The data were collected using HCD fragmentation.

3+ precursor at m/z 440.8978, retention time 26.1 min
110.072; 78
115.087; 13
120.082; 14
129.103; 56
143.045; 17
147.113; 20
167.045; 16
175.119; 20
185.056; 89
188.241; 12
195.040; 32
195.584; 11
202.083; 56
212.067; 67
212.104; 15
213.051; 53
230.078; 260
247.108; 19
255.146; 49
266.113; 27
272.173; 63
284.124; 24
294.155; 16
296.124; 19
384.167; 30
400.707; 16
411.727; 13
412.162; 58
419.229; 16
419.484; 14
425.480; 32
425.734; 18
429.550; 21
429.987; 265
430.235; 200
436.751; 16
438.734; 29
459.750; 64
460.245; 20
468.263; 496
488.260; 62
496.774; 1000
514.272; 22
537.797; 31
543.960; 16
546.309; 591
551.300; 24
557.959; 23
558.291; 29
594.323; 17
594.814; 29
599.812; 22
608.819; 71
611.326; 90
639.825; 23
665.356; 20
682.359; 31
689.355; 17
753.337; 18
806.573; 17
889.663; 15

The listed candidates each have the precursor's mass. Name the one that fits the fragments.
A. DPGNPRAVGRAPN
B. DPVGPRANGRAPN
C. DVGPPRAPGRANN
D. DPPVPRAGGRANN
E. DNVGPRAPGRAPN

E fits best.

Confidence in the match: very high, 99%
Assigned peaks: 514.272 -> y_5; 611.326 -> y_6; 682.359 -> y_7; 468.263 -> y_9^2; 496.774 -> y_10^2; 546.309 -> y_11^2; 230.078 -> b_2; 594.814 -> b_12^2; 212.104 -> y_2-H2O; 284.124 -> y_3-NH3; 459.750 -> y_9-NH3^2; 488.260 -> y_10-NH3^2; 537.797 -> y_11-NH3^2; 212.067 -> b_2-H2O; 213.051 -> b_2-NH3; 202.083 -> a_2